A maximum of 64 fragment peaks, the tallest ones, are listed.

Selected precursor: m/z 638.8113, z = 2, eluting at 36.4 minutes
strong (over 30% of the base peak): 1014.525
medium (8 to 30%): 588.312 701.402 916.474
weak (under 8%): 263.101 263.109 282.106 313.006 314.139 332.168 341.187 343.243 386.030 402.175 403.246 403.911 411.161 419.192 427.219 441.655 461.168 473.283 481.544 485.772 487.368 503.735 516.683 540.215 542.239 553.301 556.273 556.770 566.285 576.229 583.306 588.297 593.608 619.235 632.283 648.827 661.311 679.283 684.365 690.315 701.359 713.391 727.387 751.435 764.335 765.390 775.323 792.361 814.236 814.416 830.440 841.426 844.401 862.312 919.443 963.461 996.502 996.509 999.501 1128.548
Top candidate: FDPSELDALNR
Chance of being right: 99%
Modified residues: none; Mass error: -1.2 ppm; Intensity explained: 60%; Cleavages seen: 5 of 10; Measured neutral mass: 1275.608 Da
Ions assigned: y4 = 473.28; y5 = 588.31; y6 = 701.40; y7 = 830.44; y9 = 1014.53; b2 = 263.10; b5 = 576.23; y6-NH3 = 684.37; y9-H2O = 996.51; y10-H2O^2+ = 556.27; y10-NH3^2+ = 556.77; int. PSEL = 427.22

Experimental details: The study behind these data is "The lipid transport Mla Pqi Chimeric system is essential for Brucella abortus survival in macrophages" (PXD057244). In terms of species, the sample is from Brucella abortus. Conditions of this sample: material: cell lysate; extract: Strep-tag affinity pull-down of MpcA (MagStrep XT beads). Protease used: trypsin. The peptides were measured on timsTOF Pro.